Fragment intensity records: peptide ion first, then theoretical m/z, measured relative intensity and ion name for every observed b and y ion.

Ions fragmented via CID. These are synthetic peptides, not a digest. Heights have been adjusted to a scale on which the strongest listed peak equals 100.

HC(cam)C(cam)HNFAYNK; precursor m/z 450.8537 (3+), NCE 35
131.081 1 y2++
147.113 8 y1
248.132 2 y4++
261.156 8 y2
298.097 42 b2
321.666 3 y5++
355.118 80 b5++
378.687 12 y6++
424.219 39 y3
428.652 84 b6++
447.217 1 y7++
458.127 2 b3
464.171 54 b7++
495.256 49 y4
527.232 28 y8++
545.703 45 b8++
595.186 39 b4
602.724 100 b9++
607.247 49 y9++
642.325 38 y5
709.229 3 b5
756.367 22 y6
856.298 2 b6
893.426 2 y7
927.335 4 b7
1090.398 1 b8

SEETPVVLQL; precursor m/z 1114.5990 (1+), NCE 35
346.124 1 b3
373.245 1 y3
447.172 4 b4
472.313 5 y4
544.225 1 b5
571.381 1 y5
643.293 16 b6
668.434 69 y6
742.362 65 b7
769.482 16 y7
855.446 91 b8
898.524 5 y8
983.504 100 b9
1027.567 1 y9

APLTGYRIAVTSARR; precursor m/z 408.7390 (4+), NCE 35
169.097 3 b2
175.119 1 y1
245.148 1 y4++
254.152 1 y7+++
282.181 1 b3
291.847 1 y8+++
295.672 1 y5++
331.220 1 y2
343.881 1 y9+++
345.206 1 y6++
380.211 1 b7++
383.229 1 b4
398.235 1 y10+++
402.257 1 y3
417.242 9 y11+++
436.753 1 b8++
437.267 1 y8++
440.250 1 b5
450.925 31 y12+++
472.272 1 b9++
488.620 100 y13+++
515.317 3 y9++
520.970 39 y14+++
590.337 1 y5
596.849 1 y10++
603.314 1 b6
625.360 1 y11++
651.364 1 b13++
675.884 1 y12++
689.405 1 y6
732.426 1 y13++
760.442 1 y7
872.499 1 b8
943.536 1 b9

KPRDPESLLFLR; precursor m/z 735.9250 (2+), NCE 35
226.155 1 b2
288.203 2 y2
362.193 1 b6++
382.256 5 b3
405.709 1 b7++
435.271 2 y3
439.261 1 y7++
462.251 3 b8++
497.283 42 b4
518.793 6 b9++
545.301 1 y9++
548.355 3 y4
592.327 6 b10++
594.336 1 b5
623.351 21 y10++
648.869 7 b11++
661.440 5 y5
671.878 18 y11++
723.378 12 b6
748.472 15 y6
810.410 3 b7
877.514 2 y7
923.495 3 b8
974.567 100 y8
1036.579 6 b9
1089.594 19 y9
1183.647 5 b10
1245.695 1 y10
1296.731 9 b11
1342.748 1 y11

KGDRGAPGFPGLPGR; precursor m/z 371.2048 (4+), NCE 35
151.079 1 b3++
153.089 1 b4+++
165.100 13 y3++
172.096 1 b5+++
175.119 5 y1
186.124 1 b2
221.642 1 y4++
228.126 1 b7+++
229.130 1 b4++
232.140 3 y2
250.153 1 y5++
293.159 1 b6++
296.156 1 b9+++
298.679 13 y6++
301.151 1 b3
328.507 2 b10+++
329.193 41 y3
341.685 1 b7++
347.514 6 b11+++
372.214 1 y7++
385.209 24 b12+++
400.724 1 y8++
417.560 1 b13+++
436.567 1 b14+++
442.277 2 y4
443.730 30 b9++
451.906 1 y14+++
457.252 1 b4
492.257 1 b10++
499.299 4 y5
513.280 1 y11++
514.273 1 b5
520.767 100 b11++
577.309 15 b12++
585.310 1 b6
591.331 1 y12++
596.352 1 y6
654.346 1 b14++
739.385 1 b8
886.453 1 b9